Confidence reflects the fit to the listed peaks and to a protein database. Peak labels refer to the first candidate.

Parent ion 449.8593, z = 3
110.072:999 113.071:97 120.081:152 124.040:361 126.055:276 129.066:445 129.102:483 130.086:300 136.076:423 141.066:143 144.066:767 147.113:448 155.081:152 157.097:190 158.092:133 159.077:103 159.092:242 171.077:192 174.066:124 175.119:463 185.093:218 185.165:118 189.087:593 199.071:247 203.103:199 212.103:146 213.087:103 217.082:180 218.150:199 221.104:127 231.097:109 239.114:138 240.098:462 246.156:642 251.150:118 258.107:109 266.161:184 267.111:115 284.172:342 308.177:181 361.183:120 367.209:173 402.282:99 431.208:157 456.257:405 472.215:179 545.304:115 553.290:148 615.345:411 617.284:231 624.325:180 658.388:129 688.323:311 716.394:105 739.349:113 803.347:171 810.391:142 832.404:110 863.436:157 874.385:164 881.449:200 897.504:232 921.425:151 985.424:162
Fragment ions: 110.072 imm(H), 129.102 y1-H2O, 130.086 y1-NH3, 147.113 y1, 159.092 imm(W), 189.087 a2, 199.071 b2-H2O, 217.082 b2, 258.107 internal ADA, 266.161 y2-H2O, 284.172 y2, 367.209 y3-CH4SO, 431.208 y3, 553.290 y4-CH4SO, 617.284 y4, 624.325 y5-CH4SO, 688.323 y5, 739.349 y6-CH4SO, 803.347 y6, 810.391 y7-CH4SO, 874.385 y7, 985.424 y8-NH3
Matches:
* DTEQADAWM[Oxidation]HK | 99%
Formula: C56H82N16O21S; Calculated mass: 1346.5561 Da; Mass error: -0.0 ppm; Intensity explained: 40%

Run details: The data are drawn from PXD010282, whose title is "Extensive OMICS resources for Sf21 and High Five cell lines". The study's record names Spodoptera frugiperda and Trichoplusia ni. Enzymatic digestion was performed using trypsin. Where isotope peaks gave a fragment's charge, it was converted to its singly charged m/z.